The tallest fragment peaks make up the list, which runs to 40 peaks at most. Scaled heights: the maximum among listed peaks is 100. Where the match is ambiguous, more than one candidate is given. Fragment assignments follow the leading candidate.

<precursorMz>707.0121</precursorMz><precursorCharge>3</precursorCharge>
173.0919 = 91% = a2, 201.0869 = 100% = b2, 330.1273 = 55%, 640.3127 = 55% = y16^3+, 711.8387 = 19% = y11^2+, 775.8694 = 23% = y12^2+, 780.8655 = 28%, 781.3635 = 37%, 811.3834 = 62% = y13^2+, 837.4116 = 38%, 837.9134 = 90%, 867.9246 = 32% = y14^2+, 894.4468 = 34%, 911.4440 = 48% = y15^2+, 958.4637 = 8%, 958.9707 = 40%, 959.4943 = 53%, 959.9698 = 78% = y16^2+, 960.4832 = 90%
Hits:
1. AEPSLAQAQPEDRFQFER - 90%
Mods: none
Mass error: +0.7 ppm
Cleavages seen: 6 of 17
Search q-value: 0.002
Source protein: Glutamine--tRNA ligase (glnS, Q88IU5)
Position in protein: 520-537
Protein's organism: Pseudomonas putida
Order not fixed by the main ion series: A1-E2, A8-R18

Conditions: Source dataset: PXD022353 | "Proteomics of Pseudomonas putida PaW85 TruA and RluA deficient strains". This one is from Pseudomonas putida KT2440. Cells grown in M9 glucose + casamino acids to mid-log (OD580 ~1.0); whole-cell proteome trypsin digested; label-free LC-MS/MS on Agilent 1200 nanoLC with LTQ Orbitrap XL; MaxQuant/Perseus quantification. Experimental condition: strain: PaW85 (KT2440 isogenic); material: whole cells; genotype: truA deletion; medium: M9 glucose + casamino acids; time: mid-log phase. Protein cleavage by trypsin. MS instrument: LTQ Orbitrap XL.